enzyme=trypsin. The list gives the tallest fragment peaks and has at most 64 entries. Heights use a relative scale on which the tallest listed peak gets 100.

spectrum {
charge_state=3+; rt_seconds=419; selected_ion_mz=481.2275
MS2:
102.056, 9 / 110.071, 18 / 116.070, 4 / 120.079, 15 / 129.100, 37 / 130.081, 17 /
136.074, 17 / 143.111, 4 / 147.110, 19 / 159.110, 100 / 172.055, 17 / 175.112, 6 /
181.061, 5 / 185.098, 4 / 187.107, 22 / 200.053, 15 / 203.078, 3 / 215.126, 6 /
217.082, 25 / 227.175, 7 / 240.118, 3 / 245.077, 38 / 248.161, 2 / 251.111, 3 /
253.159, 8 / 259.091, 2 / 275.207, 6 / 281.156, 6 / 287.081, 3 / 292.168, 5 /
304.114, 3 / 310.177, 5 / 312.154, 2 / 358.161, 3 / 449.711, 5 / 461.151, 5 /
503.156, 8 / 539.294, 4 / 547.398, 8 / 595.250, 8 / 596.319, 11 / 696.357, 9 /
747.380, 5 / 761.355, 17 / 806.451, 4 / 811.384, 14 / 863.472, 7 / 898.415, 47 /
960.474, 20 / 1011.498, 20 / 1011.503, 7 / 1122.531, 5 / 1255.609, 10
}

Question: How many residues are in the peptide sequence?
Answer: It has 12 residues.

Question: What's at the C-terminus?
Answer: Lysine (K).

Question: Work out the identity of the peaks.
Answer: 275.207 [y2 +KK], 696.357 [y5 +EEY], 811.384 [y6 +D], 898.415 [y7 +S], 449.711 [y7^2+], 1011.498 [y8 +L], 187.107 [b2 +SV], 1122.531 [y9-18], 159.110 [a2], 358.161 [int DEL], 461.151 [int SDEE], 102.056 [imm. E], 136.074 [imm. Y]

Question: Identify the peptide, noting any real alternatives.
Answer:
* SVDELSDEEYKK (0.99)

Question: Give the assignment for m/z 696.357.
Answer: The annotation at m/z 696.357 is y5, which stands for the last 5 residues (EEYKK), charge 1+.

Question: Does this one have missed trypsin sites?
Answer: 1 altogether: after K11.